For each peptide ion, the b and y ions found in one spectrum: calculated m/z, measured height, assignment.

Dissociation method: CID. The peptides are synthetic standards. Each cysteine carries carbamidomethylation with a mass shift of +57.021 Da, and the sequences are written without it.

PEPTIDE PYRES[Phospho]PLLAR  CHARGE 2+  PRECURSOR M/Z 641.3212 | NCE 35
x 546.267 int 20 label b4, x 569.377 int 120 label y5, x 592.795 int 1000 label y9(2+), x 713.265 int 10 label b5
x 736.375 int 10 label y6, x 1036.486 int 10 label b8

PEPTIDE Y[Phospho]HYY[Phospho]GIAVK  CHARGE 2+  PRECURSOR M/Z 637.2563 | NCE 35
x 215.655 int 80 label y4(2+), x 246.181 int 90 label y2, x 317.218 int 120 label y3, x 381.096 int 520 label b2
x 430.302 int 20 label y4, x 447.212 int 30 label y7(2+), x 479.151 int 40 label b6(2+), x 487.324 int 90 label y5
x 514.669 int 50 label b7(2+), x 515.742 int 190 label y8(2+), x 544.159 int 190 label b3, x 564.204 int 20 label b8(2+)
x 730.354 int 180 label y6, x 787.189 int 110 label b4, x 844.210 int 110 label b5, x 893.417 int 620 label y7
x 957.294 int 340 label b6, x 1028.331 int 690 label b7, x 1030.476 int 20 label y8, x 1127.400 int 1000 label b8

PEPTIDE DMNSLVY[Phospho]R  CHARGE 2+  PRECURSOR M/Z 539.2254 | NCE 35
x 175.119 int 40 label y1, x 247.075 int 140 label b2, x 315.654 int 30 label y4(2+), x 359.170 int 210 label y5(2+)
x 361.118 int 130 label b3, x 416.192 int 150 label y6(2+), x 418.149 int 410 label y2, x 448.150 int 190 label b4
x 481.712 int 100 label y7(2+), x 517.217 int 1000 label y3, x 561.234 int 210 label b5, x 630.301 int 300 label y4
x 660.302 int 180 label b6, x 717.333 int 390 label y5, x 831.376 int 440 label y6, x 903.332 int 30 label b7

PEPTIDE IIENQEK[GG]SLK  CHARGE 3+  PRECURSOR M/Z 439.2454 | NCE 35
x 147.113 int 20 label y1, x 227.175 int 150 label b2, x 260.197 int 10 label y2, x 347.229 int 110 label y3
x 356.218 int 30 label b3, x 423.738 int 10 label y6(2+), x 470.261 int 10 label b4, x 480.759 int 50 label y7(2+)
x 485.254 int 20 label b7(2+), x 528.770 int 30 label b8(2+), x 545.280 int 1000 label y8(2+), x 585.312 int 10 label b9(2+)
x 589.367 int 80 label y4, x 598.320 int 30 label b5, x 601.822 int 450 label y9(2+), x 718.409 int 30 label y5

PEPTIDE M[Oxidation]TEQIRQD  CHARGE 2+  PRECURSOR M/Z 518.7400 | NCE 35
x 249.090 int 500 label b2, x 378.133 int 278 label b3, x 394.698 int 111 label y6(2+), x 418.204 int 1000 label y3
x 506.192 int 389 label b4, x 531.289 int 611 label y4, x 619.276 int 389 label b5, x 659.347 int 667 label y5
x 788.390 int 667 label y6, x 889.437 int 111 label y7

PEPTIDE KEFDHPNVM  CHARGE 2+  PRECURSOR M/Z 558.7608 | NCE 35
x 249.127 int 40 label y2, x 258.145 int 20 label b2, x 329.153 int 10 label b5(2+), x 405.213 int 20 label b3
x 434.701 int 390 label b7(2+), x 460.222 int 370 label y4, x 484.235 int 1000 label b8(2+), x 494.713 int 30 label y8(2+)
x 520.240 int 90 label b4, x 597.281 int 60 label y5, x 657.299 int 510 label b5, x 712.308 int 20 label y6
x 754.352 int 20 label b6, x 859.377 int 70 label y7, x 868.395 int 70 label b7, x 967.463 int 20 label b8
x 988.419 int 130 label y8

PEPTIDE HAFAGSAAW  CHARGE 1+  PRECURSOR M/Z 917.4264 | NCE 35
x 356.172 int 40 label b3, x 427.209 int 80 label b4, x 434.203 int 20 label y4, x 484.230 int 60 label b5
x 562.262 int 50 label y6, x 571.262 int 110 label b6, x 642.299 int 400 label b7, x 709.330 int 180 label y7
x 713.337 int 1000 label b8, x 780.367 int 30 label y8

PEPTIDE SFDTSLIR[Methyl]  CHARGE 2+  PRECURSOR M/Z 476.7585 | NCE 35
x 189.135 int 60 label y1, x 235.108 int 340 label b2, x 302.219 int 120 label y2, x 350.135 int 170 label b3
x 415.303 int 130 label y3, x 433.243 int 30 label y7(2+), x 451.182 int 130 label b4, x 502.335 int 190 label y4
x 538.214 int 50 label b5, x 603.382 int 210 label y5, x 651.298 int 50 label b6, x 718.409 int 1000 label y6
x 764.383 int 60 label b7

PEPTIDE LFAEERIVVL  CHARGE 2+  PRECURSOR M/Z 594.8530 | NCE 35
x 231.170 int 160 label y2, x 261.160 int 50 label b2, x 330.239 int 30 label y3, x 332.197 int 20 label b3
x 430.237 int 20 label b7(2+), x 443.323 int 20 label y4, x 461.239 int 20 label b4, x 464.777 int 20 label y8(2+)
x 479.771 int 360 label b8(2+), x 529.306 int 1000 label b9(2+), x 538.311 int 70 label y9(2+), x 599.424 int 10 label y5
x 728.466 int 40 label y6, x 746.383 int 30 label b6, x 857.509 int 50 label y7, x 859.467 int 100 label b7
x 928.546 int 190 label y8, x 958.536 int 650 label b8, x 1057.604 int 100 label b9

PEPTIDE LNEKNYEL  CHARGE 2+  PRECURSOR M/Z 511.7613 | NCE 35
x 228.134 int 180 label b2, x 243.140 int 110 label b4(2+), x 261.145 int 40 label y2, x 357.177 int 80 label b3
x 381.693 int 30 label b6(2+), x 424.208 int 40 label y3, x 446.214 int 1000 label b7(2+), x 455.219 int 90 label y7(2+)
x 485.272 int 60 label b4, x 538.251 int 20 label y4, x 599.315 int 40 label b5, x 666.346 int 120 label y5
x 762.378 int 180 label b6, x 795.388 int 300 label y6, x 891.421 int 640 label b7, x 909.431 int 80 label y7